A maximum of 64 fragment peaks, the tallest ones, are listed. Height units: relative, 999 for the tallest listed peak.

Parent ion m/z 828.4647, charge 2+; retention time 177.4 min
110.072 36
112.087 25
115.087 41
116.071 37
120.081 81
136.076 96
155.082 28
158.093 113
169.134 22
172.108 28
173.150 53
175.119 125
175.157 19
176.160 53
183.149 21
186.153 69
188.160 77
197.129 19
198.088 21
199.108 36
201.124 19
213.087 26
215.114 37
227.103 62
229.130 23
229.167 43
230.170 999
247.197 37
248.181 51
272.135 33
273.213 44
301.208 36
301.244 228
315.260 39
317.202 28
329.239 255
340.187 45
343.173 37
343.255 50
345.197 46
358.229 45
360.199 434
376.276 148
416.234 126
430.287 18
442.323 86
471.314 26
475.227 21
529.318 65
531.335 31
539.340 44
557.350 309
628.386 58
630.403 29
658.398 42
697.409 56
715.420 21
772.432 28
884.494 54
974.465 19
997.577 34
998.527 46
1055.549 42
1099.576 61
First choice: [TMT6plex]-VLDTPELLADAGGR
Estimated confidence: 99%
PTMs: a TMT 6/10/11-plex tag on the N-terminus
Molecular formula: C69[13C]4H123N18[15N]O24
Calculated monoisotopic mass: 1654.9093 Da
Share of listed intensity explained: 62%
Bonds covered: 9 of 13
Precursor neutral mass: 1654.915 Da
Matched peaks:
175.119: y1+ +R
360.199: y4+ +AGG
475.227: y5+ +D
772.432: y8+ +LLA
998.527: y10+ +PE
1099.576: y11+ +T
329.239: b1+ +[TMT6plex]-V
442.323: b2+ +L
557.350: b3+ +D
658.398: b4+ +T
884.494: b6+ +PE
997.577: b7+ +L
158.093: y1-NH3+
215.114: y2-NH3+
272.135: y3-NH3+
343.173: y4-NH3+
539.340: b3-H2O+
301.244: a1+
630.403: a4+
340.187: int(PEL)
112.087: immonium R-NH3
230.170: cleaved tag

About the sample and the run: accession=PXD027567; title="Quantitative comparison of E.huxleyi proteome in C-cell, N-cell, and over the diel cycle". Derived from Emiliania huxleyi. Cleavage enzyme: trypsin. MS2 spectra: HCD, acquired on Q Exactive HF.